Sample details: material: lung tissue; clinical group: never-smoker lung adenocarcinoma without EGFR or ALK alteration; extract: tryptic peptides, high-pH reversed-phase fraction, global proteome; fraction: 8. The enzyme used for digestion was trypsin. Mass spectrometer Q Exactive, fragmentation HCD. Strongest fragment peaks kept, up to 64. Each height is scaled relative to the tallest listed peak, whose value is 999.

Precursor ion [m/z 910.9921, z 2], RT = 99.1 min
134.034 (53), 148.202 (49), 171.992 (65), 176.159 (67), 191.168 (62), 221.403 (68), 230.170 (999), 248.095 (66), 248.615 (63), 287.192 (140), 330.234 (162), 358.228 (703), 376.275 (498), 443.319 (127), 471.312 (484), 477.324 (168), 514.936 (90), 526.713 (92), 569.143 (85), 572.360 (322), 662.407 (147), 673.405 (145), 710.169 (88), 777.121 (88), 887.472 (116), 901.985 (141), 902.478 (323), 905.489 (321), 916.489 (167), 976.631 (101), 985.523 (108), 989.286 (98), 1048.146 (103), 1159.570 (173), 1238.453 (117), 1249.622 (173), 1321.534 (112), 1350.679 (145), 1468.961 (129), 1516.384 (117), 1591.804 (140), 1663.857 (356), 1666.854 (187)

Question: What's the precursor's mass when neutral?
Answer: It is 1819.970 Da, since (m/z − 1.00728) × 2 gives that value.

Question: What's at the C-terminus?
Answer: That is lysine (K).

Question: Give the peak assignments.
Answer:
376.275 → y1
477.324 → y2
662.407 → y4
905.489 → y6
1249.622 → y9
1350.679 → y10
287.192 → b1
358.228 → b2
471.312 → b3
572.360 → b4
673.405 → b5
916.489 → b7
1159.570 → b9
887.472 → y6-H2O
330.234 → a2
443.319 → a3
901.985 → p-H2O++
902.478 → p-NH3++
230.170 → whole tag

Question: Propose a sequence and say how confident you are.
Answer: [+229.1629]-GALTTQDENGQTK[+229.1629]
Match probability: 0.99
Next best: none found

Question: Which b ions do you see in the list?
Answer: b1, b2, b3, b4, b5, b7 and b9.

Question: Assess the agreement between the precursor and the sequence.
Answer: We calculate m/z 910.9914, so the error is +0.8 ppm.

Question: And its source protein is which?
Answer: A-kinase anchor protein 8-like (AKAP8L, Q9ULX6), residues 350 to 362.

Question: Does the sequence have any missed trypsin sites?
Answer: Count: 0.